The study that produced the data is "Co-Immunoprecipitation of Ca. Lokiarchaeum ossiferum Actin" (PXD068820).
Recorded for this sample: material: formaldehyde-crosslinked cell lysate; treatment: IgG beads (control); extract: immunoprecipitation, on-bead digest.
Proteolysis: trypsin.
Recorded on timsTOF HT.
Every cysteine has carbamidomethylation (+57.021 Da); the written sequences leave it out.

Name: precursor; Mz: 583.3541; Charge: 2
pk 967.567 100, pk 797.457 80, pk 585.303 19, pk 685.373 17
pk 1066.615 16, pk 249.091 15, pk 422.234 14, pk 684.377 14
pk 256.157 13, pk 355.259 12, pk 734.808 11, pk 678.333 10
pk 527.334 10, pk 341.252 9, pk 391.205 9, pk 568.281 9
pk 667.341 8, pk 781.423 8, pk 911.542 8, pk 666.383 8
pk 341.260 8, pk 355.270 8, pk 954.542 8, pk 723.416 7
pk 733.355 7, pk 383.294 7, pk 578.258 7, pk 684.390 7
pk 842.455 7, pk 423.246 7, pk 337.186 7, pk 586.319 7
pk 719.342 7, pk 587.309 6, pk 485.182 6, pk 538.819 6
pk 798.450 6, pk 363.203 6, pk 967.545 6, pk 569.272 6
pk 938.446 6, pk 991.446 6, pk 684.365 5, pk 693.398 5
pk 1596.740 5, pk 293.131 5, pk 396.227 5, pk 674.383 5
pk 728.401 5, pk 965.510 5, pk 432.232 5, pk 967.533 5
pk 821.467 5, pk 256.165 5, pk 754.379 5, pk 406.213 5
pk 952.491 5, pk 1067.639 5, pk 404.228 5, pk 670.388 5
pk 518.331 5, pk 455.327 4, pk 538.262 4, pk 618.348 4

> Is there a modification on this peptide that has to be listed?
The answer is no.

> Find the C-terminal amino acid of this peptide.
K, lysine.

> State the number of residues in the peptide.
Residues: 10.

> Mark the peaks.
256.165 [b(3)]; 404.228 [y(3)-18]; 422.234 [y(3)]; 538.262 [internal-VYQF]; 568.281 [y(4)-17]; 585.303 [y(4)]; 667.341 [y(5)-17]; 684.377 [y(5)]; 797.457 [y(6)]; 967.567 [y(8)]; 1066.615 [y(9)]

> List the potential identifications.
1. VVGIIVYQFK: very strong, 99%